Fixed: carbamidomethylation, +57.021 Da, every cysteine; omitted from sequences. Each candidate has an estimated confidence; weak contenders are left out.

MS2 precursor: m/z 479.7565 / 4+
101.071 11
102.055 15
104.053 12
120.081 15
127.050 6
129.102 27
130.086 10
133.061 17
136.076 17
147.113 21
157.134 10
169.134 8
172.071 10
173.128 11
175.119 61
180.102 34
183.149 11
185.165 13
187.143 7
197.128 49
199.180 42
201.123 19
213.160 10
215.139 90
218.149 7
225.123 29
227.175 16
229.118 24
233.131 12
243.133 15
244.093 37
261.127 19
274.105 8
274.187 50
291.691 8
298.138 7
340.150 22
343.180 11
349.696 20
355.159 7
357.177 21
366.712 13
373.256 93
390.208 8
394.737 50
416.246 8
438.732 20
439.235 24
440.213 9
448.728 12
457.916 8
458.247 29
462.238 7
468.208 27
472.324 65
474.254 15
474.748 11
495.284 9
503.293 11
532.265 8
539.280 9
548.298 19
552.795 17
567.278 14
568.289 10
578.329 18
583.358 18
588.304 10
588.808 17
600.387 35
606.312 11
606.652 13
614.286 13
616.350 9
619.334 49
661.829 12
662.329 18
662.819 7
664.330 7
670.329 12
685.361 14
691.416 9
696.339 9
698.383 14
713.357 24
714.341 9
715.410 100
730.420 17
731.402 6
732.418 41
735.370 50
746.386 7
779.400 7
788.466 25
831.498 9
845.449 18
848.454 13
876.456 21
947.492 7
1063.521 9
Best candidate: VNDREVVDGTVIAMNKR, confident, 99%
PTMs: none | Molecular formula: C79H138N26O27S | Precursor error: +1.2 ppm | Matched intensity: 18% | Backbone bonds with an ion: 10 of 16 | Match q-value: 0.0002 | Observed mass: 1914.997 Da
Peak identities:
102.055: immonium E
104.053: immonium M
175.119: y1
357.177: b6^2
366.712: y6^2
416.246: y7^2
495.284: y9^2
548.298: y4
552.795: y10^2
606.312: y16^3
606.652: y16^3 M+1
614.286: b5
619.334: y5
685.361: a6
696.339: b6-NH3
713.357: b6
732.418: y6
831.498: y7

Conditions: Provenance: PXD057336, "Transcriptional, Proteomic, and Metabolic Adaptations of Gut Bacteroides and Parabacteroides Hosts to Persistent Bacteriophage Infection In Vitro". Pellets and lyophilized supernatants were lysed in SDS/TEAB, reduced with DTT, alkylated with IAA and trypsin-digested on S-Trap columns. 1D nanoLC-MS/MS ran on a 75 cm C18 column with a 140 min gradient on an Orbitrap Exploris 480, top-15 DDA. Proteins were proteolysed with trypsin. Measured on Orbitrap Exploris 480 (HCD).